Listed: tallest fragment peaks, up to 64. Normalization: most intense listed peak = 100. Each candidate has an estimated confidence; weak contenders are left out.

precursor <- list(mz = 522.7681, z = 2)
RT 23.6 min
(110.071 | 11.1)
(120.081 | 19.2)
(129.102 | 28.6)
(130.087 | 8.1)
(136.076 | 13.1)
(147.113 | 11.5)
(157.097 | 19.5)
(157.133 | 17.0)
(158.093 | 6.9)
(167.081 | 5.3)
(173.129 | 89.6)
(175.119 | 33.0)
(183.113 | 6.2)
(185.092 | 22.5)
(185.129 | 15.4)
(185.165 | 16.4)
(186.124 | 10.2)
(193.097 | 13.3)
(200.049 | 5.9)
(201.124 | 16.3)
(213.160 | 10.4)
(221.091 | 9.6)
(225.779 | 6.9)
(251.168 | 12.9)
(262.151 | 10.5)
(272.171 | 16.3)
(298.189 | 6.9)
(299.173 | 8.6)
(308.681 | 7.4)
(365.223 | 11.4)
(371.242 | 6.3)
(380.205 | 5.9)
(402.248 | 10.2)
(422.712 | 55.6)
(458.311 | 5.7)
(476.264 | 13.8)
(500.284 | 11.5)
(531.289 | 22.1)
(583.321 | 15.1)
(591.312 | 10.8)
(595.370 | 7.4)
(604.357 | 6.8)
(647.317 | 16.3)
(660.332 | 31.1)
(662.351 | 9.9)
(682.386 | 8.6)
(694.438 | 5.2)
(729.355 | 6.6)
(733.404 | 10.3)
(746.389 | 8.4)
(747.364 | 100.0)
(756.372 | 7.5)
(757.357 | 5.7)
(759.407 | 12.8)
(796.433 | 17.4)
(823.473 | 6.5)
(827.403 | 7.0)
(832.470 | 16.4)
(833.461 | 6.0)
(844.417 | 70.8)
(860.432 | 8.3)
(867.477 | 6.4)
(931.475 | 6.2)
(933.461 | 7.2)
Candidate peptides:
#1 SLPSEELNR (50%)
#2 SIPSEELNR (50%)
Neutral mass: 1043.522 Da
Fragment matches, assuming the first: 157.097 int(PS-28) | 158.093 y1-17 | 167.081 int(PS-18) | 173.129 a2 | 175.119 y1 | 183.113 b2-18 | 185.092 int(PS) | 201.124 b2 | 402.248 y3 | 422.712 y7^2 | 531.289 y4 | 660.332 y5 | 729.355 y6-18 | 747.364 y6 | 756.372 b7 | 844.417 y7

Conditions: The protein sample was treated with trypsin for digestion. Fragmentation was done with HCD.